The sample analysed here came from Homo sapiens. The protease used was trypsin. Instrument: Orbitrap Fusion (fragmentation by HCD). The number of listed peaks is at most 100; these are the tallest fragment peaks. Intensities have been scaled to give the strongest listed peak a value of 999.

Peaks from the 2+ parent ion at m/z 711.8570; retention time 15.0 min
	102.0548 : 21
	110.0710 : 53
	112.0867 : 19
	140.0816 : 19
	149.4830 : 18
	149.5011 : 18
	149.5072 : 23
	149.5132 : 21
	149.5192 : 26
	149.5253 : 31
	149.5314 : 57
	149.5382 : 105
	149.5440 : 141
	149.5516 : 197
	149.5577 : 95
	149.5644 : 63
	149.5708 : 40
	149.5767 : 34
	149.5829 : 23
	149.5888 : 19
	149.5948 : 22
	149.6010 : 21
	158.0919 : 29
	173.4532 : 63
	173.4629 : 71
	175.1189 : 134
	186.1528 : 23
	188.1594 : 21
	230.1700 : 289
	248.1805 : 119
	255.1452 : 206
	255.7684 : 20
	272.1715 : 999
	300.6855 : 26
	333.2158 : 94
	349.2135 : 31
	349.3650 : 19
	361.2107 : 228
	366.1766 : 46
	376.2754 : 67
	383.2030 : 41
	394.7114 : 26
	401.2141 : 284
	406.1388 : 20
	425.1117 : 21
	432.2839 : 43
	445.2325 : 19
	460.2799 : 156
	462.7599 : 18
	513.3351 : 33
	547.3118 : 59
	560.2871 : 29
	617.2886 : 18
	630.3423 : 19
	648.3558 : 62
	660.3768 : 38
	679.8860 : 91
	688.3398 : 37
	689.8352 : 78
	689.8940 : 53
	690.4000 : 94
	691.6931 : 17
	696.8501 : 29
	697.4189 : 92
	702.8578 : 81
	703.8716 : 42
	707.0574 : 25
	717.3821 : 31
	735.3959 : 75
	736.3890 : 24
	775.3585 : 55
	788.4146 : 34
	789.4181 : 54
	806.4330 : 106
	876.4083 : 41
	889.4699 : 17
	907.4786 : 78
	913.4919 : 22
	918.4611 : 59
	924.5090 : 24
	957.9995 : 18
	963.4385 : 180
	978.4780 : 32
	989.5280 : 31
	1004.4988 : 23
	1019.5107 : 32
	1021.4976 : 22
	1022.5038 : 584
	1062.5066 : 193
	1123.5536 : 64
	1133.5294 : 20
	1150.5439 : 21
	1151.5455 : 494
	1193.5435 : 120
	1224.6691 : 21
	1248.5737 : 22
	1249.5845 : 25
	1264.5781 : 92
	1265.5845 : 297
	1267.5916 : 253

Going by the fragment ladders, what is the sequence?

The precursor's neutral mass is 1421.699 Da, given m/z 711.8570 and charge 2+.

Starting from water plus a proton (19.018), the y series reads from the C-terminus:
y1 175.1189: +156.1011 = R
y2 272.1715: +97.0526 = P
y3 401.2141: +129.0426 = E
y5 617.2886: +216.0745 = a gap that fits D + T, or E + S (order open)
y7 775.3585: +158.0699 = a gap that fits A + S, or G + T (order open)
y8 876.4083: +101.0498 = T
y9 963.4385: +87.0302 = S
y10 1062.5066: +99.0681 = V
The gap from the last y ion to the whole peptide (MH+) is 360.20, which corresponds to M with the terminal +229.16

Reading from the N-terminal end, the b series starts at a proton (1.007):
b1 361.2107: +360.2034 = M with the terminal +229.16
b2 460.2799: +99.0692 = V
b3 547.3118: +87.0319 = S
b4 648.3558: +101.0440 = T
b5 735.3959: +87.0401 = S
b6 806.4330: +71.0371 = A
b7 907.4786: +101.0456 = T
b8 1022.5038: +115.0252 = D
b9 1151.5455: +129.0417 = E
Final b -> MH+ less water: 253.15 = a gap that fits P + R (order open)

[TMT6plex]-MVSTSATDEPR matches; calculated mass 1421.702 Da.

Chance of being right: 0.99
What each peak is: imm(E) at 102.0548 | imm(R-NH3) at 112.0867 | y1-NH3 at 158.0919 | y1 at 175.1189 | intact tag at 230.1700 | y2-NH3 at 255.1452 | y2 at 272.1715 | a1 at 333.2158 | b1 at 361.2107 | y3-H2O at 383.2030 | y3 at 401.2141 | a2 at 432.2839 | b2 at 460.2799 | b3 at 547.3118 | y5 at 617.2886 | b4-H2O at 630.3423 | b4 at 648.3558 | p-H2O++ at 702.8578 | b5-H2O at 717.3821 | b5 at 735.3959 | y7 at 775.3585 | b6-H2O at 788.4146 | b6 at 806.4330 | y8 at 876.4083 | b7-H2O at 889.4699 | b7 at 907.4786 | y9 at 963.4385 | b8-H2O at 1004.4988 | b8 at 1022.5038 | y10 at 1062.5066 | a9 at 1123.5536 | b9-H2O at 1133.5294 | b9 at 1151.5455